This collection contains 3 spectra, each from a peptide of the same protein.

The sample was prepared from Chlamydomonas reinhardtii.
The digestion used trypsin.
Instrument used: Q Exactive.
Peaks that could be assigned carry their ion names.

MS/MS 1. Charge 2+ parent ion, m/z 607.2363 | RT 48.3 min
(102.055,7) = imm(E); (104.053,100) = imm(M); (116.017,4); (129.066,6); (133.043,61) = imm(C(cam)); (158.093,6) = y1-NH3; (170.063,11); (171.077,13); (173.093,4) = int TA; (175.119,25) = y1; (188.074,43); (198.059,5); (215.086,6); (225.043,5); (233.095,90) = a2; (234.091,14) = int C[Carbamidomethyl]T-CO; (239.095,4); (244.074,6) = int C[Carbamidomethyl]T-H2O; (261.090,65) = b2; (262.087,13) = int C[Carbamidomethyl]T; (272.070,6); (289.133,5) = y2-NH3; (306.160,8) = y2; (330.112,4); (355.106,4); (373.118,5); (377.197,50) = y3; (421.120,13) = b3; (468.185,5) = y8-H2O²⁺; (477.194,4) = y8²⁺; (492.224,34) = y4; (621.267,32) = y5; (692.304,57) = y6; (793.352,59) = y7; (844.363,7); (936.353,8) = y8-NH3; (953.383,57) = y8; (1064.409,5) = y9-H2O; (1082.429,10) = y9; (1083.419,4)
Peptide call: MEC[Carbamidomethyl]TAEDAMR
Assignment confidence: very strong

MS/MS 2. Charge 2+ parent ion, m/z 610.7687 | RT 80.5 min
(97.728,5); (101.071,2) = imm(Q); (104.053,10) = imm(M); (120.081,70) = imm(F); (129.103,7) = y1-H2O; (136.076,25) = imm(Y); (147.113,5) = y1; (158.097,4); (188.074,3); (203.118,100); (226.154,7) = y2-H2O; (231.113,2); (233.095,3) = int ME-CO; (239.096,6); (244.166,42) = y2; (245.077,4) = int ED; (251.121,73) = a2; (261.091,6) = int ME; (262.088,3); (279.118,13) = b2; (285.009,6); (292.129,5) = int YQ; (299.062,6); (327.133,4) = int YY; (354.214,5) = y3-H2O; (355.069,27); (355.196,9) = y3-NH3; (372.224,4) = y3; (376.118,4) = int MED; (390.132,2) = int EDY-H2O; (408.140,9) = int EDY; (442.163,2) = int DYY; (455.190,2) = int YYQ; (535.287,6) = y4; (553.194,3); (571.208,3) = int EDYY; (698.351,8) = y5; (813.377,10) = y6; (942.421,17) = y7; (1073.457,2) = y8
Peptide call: FMEDYYQPK
Assignment confidence: very strong

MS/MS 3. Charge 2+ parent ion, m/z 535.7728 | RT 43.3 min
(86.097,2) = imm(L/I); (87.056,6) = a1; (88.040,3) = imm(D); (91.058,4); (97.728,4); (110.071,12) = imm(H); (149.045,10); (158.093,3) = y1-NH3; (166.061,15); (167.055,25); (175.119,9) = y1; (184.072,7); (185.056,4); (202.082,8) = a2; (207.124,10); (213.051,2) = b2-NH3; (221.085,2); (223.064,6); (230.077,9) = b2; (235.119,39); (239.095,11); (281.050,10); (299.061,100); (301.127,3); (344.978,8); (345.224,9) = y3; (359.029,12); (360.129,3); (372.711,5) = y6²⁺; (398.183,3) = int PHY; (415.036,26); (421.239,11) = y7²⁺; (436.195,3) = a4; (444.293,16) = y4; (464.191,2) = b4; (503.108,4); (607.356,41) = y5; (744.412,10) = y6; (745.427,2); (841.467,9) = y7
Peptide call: NDPHYVGLR
Assignment confidence: very strong

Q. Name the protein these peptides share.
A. Malic enzyme (CHLRE_06g268750v5, A0A2K3DN65).

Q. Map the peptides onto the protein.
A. FMEDYYQPK (106-114), NDPHYVGLR (267-275), MECTAEDAMR (483-492).

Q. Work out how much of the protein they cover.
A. Sequence coverage is 4% (28 of 637 residues).